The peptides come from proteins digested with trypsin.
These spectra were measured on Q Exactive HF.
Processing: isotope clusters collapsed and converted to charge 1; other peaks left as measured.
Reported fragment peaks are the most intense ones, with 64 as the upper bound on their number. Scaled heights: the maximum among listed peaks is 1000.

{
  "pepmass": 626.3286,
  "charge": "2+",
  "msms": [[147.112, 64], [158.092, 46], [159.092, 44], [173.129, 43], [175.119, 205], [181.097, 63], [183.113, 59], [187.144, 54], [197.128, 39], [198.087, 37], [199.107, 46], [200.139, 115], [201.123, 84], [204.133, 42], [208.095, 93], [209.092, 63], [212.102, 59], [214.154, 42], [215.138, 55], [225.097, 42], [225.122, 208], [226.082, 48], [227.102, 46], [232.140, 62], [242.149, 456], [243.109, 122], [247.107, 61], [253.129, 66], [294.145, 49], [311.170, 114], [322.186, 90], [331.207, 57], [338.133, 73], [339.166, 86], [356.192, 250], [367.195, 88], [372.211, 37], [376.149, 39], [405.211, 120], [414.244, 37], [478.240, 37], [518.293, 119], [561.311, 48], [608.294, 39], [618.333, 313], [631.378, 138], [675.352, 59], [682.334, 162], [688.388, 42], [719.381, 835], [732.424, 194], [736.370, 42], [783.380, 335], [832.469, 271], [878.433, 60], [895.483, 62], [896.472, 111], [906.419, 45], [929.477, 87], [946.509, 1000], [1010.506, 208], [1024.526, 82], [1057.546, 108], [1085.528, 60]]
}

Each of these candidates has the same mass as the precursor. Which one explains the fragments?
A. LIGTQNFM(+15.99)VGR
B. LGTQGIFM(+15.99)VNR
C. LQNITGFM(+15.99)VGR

C; LQNITGFM(+15.99)VGR. The b and y ions that match come to 4 for A, 2 for B and 10 for C.

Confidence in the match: 0.99
Matched peaks: 946.509: y9-CH4SO, 719.381: y7-CH4SO, 242.149: b2, 783.380: y7, 618.333: y6-CH4SO, 832.469: y8-CH4SO, 356.192: b3, 225.122: b2-NH3, 1010.506: y9, 175.119: y1, 682.334: y6, 896.472: y8, 339.166: b3-NH3, 232.140: y2, 331.207: y3, 561.311: y5-CH4SO, 158.092: y1-NH3, 214.154: a2, 478.240: y4, 414.244: y4-CH4SO